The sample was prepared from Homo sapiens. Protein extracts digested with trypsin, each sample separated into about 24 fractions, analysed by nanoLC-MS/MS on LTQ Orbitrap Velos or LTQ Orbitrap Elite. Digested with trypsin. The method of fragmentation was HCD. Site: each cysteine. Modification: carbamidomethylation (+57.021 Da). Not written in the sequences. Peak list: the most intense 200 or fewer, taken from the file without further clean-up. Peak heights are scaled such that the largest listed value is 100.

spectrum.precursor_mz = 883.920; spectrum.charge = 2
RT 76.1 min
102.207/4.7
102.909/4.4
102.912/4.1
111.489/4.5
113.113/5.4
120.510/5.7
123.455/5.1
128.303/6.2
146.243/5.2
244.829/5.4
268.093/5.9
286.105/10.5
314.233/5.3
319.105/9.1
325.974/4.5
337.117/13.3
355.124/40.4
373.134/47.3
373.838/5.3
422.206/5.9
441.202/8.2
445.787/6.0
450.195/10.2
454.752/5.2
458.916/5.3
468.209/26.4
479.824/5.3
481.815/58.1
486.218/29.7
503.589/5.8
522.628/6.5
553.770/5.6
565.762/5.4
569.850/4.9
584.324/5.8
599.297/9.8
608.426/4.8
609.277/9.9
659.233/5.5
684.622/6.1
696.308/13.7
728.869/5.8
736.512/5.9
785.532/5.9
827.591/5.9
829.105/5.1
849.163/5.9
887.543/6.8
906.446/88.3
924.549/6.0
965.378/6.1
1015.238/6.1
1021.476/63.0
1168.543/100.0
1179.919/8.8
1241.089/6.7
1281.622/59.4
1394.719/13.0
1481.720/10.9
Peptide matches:
1) (+42.01)-ENSLLFDPLSSSSSNK (0.99)
Modified residues: acetylation on the N-terminus
Elemental formula: C75H119N19O30
Monoisotopic mass: 1765.8370 Da
Cleavages seen: 8 of 15
Source protein: Aminopeptidase N (ANPEP, P15144)
Location: 364-379
Organism: Homo sapiens
Measured neutral mass: 1765.825 Da
Stretches of unproven order: E1-N2, P8-L9, S11-K16
Annotation:
268.093  b2-H2O
286.105  b2
355.124  b3-H2O
373.134  b3
468.209  b4-H2O
486.218  b4
599.297  b5
609.277  y6
696.308  y7
906.446  y9
1021.476  y10
1168.543  y11
1281.622  y12
1394.719  y13
1481.720  y14